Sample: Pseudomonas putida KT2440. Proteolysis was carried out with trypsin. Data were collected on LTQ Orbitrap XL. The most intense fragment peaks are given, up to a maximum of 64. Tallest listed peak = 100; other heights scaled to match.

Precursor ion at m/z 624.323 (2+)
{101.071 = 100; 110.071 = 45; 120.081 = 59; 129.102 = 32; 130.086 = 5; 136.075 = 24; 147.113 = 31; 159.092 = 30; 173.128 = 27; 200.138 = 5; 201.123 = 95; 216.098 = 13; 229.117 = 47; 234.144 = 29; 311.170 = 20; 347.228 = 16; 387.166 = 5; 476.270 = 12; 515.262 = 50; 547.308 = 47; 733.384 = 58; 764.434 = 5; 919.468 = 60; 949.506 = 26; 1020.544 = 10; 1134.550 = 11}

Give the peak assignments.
{"147.113": "y1 +K", "234.144": "y2 +S", "347.228": "y3 +I", "476.270": "y4 +E", "547.308": "y5 +A", "733.384": "y6 +W", "919.468": "y7 +W", "1134.550": "y9 +SQ", "201.123": "b2 +LS", "515.262": "b4 +QW", "129.102": "y1-18", "130.086": "y1-17", "311.170": "b3-18", "173.128": "a2", "216.098": "int. SQ", "387.166": "int. WAE", "101.071": "imm(Q)", "159.092": "imm(W)"}

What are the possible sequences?
* LSQWWAEISK - 99%

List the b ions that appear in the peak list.
b2 and b4.

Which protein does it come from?
Uroporphyrin-III C-methyltransferase (PP_0188, Q88RE3), residues 250 to 259.